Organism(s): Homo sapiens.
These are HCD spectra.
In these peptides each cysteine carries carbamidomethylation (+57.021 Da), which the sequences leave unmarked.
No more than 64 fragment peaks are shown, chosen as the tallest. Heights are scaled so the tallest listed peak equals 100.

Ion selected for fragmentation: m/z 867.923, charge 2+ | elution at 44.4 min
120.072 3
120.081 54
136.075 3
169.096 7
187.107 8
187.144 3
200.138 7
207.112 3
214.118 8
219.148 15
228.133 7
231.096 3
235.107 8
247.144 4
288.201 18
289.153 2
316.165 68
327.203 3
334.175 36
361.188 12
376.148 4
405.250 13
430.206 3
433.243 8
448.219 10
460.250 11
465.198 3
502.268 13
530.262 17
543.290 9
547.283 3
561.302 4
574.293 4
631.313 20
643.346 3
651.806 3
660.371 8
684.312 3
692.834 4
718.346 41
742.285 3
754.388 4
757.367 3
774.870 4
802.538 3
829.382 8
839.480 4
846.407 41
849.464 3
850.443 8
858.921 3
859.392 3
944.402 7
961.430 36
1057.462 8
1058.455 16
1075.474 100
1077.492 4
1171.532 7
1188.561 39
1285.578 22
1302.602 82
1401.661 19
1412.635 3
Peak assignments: 1075.474 y10; 1302.602 y12; 316.165 b3-H2O; 120.081 imm. F; 718.346 y7; 846.407 y8; 1188.561 y11; 334.175 b3; 961.430 y9; 1285.578 y12-NH3; 631.313 y6; 1401.661 y13; 288.201 y2; 530.262 b5-NH3; 1058.455 y10-NH3; 219.148 FV-CO internal; 405.250 a4; 361.188 FVN internal; 460.250 y4; 448.219 SFVN internal; 433.243 b4; 214.118 VN internal; 1057.462 y10-H2O; 829.382 y8-NH3; 187.107 b2; 660.371 b6; 235.107 SF internal; 200.138 NL-CO internal; 944.402 y9-NH3; 169.096 b2-H2O; 228.133 NL internal; 1171.532 y11-NH3; 692.834 y13-NH3++; 247.144 FV internal; 574.293 y5; 774.870 y14++; 207.112 SF-CO internal; 327.203 VNL internal; 643.346 b6-NH3; 858.921 prec-H2O++; 547.283 b5; 651.806 y12++
Peptide: VSFVNLNDQSGNGDRL [99%]
Modified residues: none; Molecular formula: C72H115N23O27; Theoretical neutral mass: 1733.8333 Da; Share of listed intensity explained: 90%; Bond coverage: 12 of 15; Taxon: Homo sapiens; Neutral mass: 1733.831 Da